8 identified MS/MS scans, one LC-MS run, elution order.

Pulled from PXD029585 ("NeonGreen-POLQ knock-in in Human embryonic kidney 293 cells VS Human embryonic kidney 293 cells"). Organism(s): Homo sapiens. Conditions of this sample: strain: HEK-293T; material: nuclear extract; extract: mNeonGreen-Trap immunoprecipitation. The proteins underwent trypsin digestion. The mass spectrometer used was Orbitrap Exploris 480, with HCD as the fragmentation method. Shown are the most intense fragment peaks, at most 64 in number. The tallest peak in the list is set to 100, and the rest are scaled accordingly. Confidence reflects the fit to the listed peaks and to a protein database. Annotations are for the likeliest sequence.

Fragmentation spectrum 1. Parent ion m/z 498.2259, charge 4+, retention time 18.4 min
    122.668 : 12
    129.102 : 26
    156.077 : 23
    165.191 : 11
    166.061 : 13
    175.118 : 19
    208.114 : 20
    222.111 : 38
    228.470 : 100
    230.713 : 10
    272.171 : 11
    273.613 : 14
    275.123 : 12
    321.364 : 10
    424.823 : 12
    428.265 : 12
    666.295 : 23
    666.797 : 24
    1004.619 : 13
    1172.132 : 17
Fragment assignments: 175.118: y1, 272.171: y2, 428.265: y3, 666.295: y11^2, 222.111: b4^2, 273.613: b5^2, 666.797: y11^2 M+1
Interpretation: HAPHCLSEEEGEQDRPR - strong, 90%
Modified residues: none
Explained intensity: 34%
Bond coverage: 6 of 16
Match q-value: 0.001
Observed mass: 1988.874 Da

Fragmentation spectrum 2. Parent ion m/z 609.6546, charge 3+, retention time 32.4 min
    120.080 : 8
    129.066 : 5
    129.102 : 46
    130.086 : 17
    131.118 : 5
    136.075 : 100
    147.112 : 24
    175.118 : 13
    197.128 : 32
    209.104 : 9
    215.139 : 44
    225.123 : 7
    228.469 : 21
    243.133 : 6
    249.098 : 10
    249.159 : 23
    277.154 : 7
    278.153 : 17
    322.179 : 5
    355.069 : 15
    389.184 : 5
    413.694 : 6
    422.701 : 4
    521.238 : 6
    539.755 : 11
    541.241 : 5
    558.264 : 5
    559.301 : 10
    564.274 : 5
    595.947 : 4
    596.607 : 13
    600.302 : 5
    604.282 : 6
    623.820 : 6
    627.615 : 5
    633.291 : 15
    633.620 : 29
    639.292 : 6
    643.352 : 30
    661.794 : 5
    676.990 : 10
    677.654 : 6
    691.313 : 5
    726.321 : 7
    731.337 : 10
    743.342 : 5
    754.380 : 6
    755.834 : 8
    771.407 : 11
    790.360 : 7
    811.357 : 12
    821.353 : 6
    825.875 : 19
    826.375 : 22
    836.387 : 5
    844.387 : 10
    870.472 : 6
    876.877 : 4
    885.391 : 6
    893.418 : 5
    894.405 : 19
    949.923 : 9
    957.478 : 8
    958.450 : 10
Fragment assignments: 175.118: y1, 643.352: y6, 322.179: y6^2, 771.407: y7, 870.472: y8, 558.264: b5, 743.342: b7, 844.387: b8, 422.701: b8^2, 957.478: b9, 754.380: y7-NH3, 541.241: b5-NH3, 726.321: b7-NH3, 826.375: b8-H2O, 413.694: b8-H2O^2
Interpretation: NSRAEGQTLVQPSVANR - strong, 90%
Modified residues: none
Explained intensity: 17%
Bond coverage: 7 of 16
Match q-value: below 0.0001
Observed mass: 1825.942 Da

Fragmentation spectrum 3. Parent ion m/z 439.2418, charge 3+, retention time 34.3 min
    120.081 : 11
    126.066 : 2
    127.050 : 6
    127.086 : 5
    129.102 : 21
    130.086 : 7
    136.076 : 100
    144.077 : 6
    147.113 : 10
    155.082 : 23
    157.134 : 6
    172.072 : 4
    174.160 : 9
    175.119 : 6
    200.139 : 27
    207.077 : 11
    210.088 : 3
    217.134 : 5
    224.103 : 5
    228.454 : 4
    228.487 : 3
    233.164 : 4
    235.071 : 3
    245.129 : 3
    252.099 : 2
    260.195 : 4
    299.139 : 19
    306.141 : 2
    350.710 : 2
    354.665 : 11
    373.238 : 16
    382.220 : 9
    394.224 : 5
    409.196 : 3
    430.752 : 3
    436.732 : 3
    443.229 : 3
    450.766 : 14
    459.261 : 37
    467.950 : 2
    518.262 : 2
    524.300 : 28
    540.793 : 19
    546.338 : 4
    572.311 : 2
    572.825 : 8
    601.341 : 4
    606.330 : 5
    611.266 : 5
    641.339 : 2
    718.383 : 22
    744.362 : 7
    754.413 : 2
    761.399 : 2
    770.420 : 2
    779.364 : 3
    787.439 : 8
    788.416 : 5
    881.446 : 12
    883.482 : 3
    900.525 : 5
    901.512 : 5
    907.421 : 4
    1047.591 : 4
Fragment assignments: 147.113: y1, 260.195: y2, 787.439: y6, 394.224: y6^2, 900.525: y7, 450.766: y7^2, 1047.591: y8, 524.300: y8^2, 572.825: y9^2, 382.220: y9^3, 601.341: y10^2, 172.072: b2, 129.102: y1-H2O, 130.086: y1-NH3, 770.420: y6-NH3, 252.099: b3-NH3, 144.077: a2, 120.081: imm F
Interpretation: NGPFINREQLK - very strong, 99%
Modified residues: none
Explained intensity: 26%
Bond coverage: 7 of 10
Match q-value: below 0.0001
Observed mass: 1314.704 Da

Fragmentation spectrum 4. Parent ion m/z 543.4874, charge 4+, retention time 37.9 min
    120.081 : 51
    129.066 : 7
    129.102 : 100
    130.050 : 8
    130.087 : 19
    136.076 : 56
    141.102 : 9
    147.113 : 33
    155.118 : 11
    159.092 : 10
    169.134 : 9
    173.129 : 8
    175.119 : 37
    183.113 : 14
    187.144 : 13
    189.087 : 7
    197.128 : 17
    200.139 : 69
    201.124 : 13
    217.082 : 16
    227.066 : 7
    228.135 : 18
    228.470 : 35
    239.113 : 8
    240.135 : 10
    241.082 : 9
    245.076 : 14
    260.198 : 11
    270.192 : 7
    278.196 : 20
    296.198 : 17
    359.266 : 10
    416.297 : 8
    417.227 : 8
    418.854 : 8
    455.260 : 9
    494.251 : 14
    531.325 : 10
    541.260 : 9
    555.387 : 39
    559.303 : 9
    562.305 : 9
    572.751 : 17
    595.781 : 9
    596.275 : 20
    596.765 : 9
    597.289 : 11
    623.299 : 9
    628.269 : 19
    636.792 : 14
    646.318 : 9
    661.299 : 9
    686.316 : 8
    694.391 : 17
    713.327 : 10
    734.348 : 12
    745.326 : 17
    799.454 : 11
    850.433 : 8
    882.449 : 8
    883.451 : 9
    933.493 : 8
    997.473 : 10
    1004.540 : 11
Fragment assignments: 175.119: y1, 661.299: y5, 572.751: y10^2, 636.792: y11^2, 686.316: y12^2, 541.260: y4-NH3, 734.348: y6-CH4SO, 628.269: y11-NH3^2, 120.081: imm F, 136.076: imm Y
Interpretation: YGDSEFTVQSTTGHCVHM(+15.99)R - strong, 90%
Modified residues: oxidation on M18
Explained intensity: 22%
Bond coverage: 5 of 18
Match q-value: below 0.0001
Observed mass: 2169.920 Da
Further peaks fit a co-eluting peptide: NLASEKQQM(+15.99)GADGMYDKLR (4+), giving 228.135: b2, 416.297: y3, 531.325: y4, 694.391: y5, 882.449: y7, 997.473: y8

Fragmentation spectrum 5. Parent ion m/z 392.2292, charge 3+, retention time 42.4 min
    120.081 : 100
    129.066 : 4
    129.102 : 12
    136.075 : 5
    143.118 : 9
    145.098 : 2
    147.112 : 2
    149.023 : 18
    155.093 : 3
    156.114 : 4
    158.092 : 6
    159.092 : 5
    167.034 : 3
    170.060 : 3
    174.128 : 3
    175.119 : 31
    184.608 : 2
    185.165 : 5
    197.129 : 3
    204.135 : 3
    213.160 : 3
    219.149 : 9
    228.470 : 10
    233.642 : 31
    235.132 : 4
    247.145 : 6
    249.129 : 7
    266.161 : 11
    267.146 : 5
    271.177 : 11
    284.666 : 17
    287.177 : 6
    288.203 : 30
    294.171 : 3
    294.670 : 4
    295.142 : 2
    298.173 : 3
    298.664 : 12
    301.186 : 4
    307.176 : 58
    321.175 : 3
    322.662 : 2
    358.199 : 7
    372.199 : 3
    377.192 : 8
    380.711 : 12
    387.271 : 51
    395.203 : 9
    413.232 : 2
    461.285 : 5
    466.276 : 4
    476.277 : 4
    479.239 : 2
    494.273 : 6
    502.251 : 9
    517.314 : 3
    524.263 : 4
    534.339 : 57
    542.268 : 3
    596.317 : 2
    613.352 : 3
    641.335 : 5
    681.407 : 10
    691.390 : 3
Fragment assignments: 175.119: y1, 288.203: y2, 387.271: y3, 534.339: y4, 681.407: y5, 266.161: b2, 395.203: b3, 494.273: b4, 641.335: b5, 321.175: b5^2, 158.092: y1-NH3, 271.177: y2-NH3, 517.314: y4-NH3, 377.192: b3-H2O, 466.276: a4, 185.165: int. VI-CO, 213.160: int. VI, 219.149: int. VF-CO, 247.145: int. VF, 295.142: int. FF, 120.081: imm F
Interpretation: HKEVFFVIR - very strong, 99%
Modified residues: none
Explained intensity: 55%
Bond coverage: 7 of 8
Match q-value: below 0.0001
Observed mass: 1173.666 Da

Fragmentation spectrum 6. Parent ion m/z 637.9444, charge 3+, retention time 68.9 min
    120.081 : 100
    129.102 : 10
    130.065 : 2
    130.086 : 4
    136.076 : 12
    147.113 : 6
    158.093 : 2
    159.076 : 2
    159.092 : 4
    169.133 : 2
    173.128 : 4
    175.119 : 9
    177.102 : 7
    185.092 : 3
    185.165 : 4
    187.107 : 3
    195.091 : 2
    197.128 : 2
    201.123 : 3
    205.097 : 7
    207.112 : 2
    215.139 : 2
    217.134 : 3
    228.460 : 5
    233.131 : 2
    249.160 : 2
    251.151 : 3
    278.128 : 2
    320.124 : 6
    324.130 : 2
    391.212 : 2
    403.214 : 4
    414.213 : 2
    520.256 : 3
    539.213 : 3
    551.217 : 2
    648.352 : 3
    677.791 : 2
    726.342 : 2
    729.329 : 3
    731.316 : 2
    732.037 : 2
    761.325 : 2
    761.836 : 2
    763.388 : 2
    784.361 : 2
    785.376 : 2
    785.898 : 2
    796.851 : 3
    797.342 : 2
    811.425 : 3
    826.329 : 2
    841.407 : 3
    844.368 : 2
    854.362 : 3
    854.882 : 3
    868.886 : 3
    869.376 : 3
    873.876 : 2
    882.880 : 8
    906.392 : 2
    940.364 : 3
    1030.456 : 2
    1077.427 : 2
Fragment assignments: 175.119: y1, 278.128: y2, 391.212: y3, 1077.427: b9, 539.213: b9^2, 761.325: b13^2, 869.376: b15^2, 158.093: y1-NH3, 882.880: y15-H2O^2, 215.139: a2
Interpretation: ELCRDECEVLESDLCR - strong, 85% / anything else - very weak, 15%
Modified residues: none
Explained intensity: 11%
Bond coverage: 4 of 15
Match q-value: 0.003
Observed mass: 1910.811 Da

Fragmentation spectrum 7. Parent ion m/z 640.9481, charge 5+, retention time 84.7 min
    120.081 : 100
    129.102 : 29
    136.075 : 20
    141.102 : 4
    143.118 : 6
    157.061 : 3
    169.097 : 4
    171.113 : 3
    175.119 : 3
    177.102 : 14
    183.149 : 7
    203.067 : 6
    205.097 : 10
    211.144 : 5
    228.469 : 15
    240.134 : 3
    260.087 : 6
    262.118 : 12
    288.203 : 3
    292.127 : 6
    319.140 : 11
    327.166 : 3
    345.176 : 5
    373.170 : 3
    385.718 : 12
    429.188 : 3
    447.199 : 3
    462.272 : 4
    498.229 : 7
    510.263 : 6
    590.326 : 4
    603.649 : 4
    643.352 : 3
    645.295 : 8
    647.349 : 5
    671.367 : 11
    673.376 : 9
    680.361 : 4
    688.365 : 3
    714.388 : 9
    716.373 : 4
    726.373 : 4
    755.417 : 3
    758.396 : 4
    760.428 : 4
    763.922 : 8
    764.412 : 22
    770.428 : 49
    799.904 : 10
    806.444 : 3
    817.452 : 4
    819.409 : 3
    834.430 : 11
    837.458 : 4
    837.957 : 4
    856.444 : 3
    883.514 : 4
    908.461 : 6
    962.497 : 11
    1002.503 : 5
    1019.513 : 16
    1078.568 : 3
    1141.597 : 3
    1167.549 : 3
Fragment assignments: 673.376: y5, 770.428: y6, 385.718: y6^2, 883.514: y7, 680.361: y12^2, 764.412: y14^2, 714.388: b13^2, 763.922: b14^2, 837.458: b15^2, 129.102: y1-H2O, 755.417: b14-NH3^2, 141.102: int. PA-CO, 169.097: int. PA, 183.149: int. PL-CO, 211.144: int. PL, 240.134: int. PAA, 262.118: int. NF, 319.140: int. GNF, 327.166: int. PAAS, 498.229: int. PAASGN, 120.081: imm F, 837.957: b15^2 M+1
Interpretation: GTKPFKPLEQLMGVFPAASGNFLPPSWRK - strong, 90%
Modified residues: none
Explained intensity: 55%
Bond coverage: 7 of 28
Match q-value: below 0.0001
Observed mass: 3199.704 Da

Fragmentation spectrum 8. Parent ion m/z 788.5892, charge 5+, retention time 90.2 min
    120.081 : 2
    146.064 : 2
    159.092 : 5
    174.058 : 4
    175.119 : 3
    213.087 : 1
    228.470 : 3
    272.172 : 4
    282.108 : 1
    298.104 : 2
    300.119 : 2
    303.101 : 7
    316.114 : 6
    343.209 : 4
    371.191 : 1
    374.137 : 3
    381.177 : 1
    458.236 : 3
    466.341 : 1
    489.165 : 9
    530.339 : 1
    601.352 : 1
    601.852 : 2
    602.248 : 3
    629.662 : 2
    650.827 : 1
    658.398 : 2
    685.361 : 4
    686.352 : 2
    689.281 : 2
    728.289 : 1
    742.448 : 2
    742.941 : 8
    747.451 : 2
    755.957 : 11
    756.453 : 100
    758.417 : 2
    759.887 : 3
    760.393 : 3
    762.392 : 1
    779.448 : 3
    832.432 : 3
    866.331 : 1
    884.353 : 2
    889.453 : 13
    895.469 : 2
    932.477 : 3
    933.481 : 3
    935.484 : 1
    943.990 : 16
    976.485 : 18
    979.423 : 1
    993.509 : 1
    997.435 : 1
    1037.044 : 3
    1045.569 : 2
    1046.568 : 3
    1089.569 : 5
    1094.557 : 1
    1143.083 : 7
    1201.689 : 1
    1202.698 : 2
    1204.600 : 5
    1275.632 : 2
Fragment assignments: 175.119: y1, 650.827: y11^2, 686.352: y12^2, 759.887: y13^2, 895.469: y16^2, 943.990: y17^2, 629.662: y17^3, 993.509: y18^2, 1037.044: y19^2, 1094.557: y20^2, 1143.083: y21^2, 762.392: y21^3, 884.353: b8, 997.435: b9, 601.352: y5-NH3, 935.484: y17-NH3^2, 866.331: b8-H2O, 979.423: b9-H2O, 1275.632: b24-H2O^2, 120.081: imm F, 159.092: imm W, 760.393: y13^2 M+1
Interpretation: AHETWGDSILGMGLWPDSVPSALFATEDSHLSTVRR - strong, 90%
Modified residues: none
Explained intensity: 20%
Bond coverage: 12 of 35
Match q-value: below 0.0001
Observed mass: 3937.910 Da